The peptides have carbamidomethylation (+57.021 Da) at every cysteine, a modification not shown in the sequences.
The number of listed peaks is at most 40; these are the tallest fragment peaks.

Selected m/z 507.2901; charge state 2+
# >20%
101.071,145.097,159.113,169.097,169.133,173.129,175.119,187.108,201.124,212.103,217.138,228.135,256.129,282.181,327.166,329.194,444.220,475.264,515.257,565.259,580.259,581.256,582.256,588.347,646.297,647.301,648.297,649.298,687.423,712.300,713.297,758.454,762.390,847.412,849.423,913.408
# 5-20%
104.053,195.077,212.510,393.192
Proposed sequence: (+26)-TQAVITQAR (confidence 0.65)
Measured neutral mass: 1012.566 Da
Assigned peaks: 101.07 is imm. Q, 175.12 is y1, 228.14 is a2, 256.13 is b2, 327.17 is b3, 475.26 is y4, 588.35 is y5, 758.45 is y7

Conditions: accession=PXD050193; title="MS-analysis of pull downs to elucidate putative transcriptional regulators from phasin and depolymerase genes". Sample from Cupriavidus necator H16. Sample conditions: strain: Re2058/pCB113 (derived from H16); material: promoter pull-down eluate from crude protein extract; medium: mineral salts medium with canola oil and urea; treatment: promoter DNA pull-down. enzyme=trypsin. Spectra from Q Exactive HF. Where isotope peaks gave a fragment's charge, it was converted to its singly charged m/z.